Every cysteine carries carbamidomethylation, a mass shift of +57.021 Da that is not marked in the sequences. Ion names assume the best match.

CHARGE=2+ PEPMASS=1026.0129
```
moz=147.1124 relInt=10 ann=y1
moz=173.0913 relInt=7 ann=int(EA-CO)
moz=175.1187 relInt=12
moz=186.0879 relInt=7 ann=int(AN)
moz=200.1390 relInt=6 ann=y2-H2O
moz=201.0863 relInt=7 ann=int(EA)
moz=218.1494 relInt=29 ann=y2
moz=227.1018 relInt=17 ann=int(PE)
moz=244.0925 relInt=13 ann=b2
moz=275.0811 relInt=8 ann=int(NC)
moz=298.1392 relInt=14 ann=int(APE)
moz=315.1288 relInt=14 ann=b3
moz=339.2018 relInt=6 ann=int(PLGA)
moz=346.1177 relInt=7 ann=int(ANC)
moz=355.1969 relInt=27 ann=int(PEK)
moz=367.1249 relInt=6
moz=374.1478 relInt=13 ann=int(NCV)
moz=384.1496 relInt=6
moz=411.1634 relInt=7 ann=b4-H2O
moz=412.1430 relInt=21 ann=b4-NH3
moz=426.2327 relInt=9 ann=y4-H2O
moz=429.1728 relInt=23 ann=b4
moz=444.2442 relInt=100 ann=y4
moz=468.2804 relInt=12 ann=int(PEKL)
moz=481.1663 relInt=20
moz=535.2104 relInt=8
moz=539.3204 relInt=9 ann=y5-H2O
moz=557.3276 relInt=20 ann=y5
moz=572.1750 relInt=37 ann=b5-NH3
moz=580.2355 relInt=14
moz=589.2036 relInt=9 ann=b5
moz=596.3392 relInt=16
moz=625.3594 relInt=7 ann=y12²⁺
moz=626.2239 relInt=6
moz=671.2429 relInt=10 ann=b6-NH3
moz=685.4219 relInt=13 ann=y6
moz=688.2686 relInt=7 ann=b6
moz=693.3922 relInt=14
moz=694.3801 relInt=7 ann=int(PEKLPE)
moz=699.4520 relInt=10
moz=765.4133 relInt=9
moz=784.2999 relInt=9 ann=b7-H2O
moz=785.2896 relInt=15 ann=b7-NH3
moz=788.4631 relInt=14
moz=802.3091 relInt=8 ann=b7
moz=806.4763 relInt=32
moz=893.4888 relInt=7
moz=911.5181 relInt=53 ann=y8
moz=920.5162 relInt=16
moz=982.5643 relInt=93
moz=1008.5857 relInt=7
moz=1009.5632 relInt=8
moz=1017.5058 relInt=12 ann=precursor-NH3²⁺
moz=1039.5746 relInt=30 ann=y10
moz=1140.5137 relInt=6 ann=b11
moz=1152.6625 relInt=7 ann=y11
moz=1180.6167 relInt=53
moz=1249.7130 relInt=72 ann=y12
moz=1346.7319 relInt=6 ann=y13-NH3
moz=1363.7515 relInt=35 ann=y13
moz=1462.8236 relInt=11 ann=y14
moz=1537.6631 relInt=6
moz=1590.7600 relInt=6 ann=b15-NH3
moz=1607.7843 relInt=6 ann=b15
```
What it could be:
1. QDANCVNPLGAPEKLPEAK: 0.99
Elemental formula: C87H143N25O30S
Monoisotopic mass: 2050.0153 Da
Bonds covered: 14 of 18
Measured neutral mass: 2050.011 Da

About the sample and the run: The origin of the sample is Homo sapiens. The protease here was trypsin. Method used for fragmentation: HCD.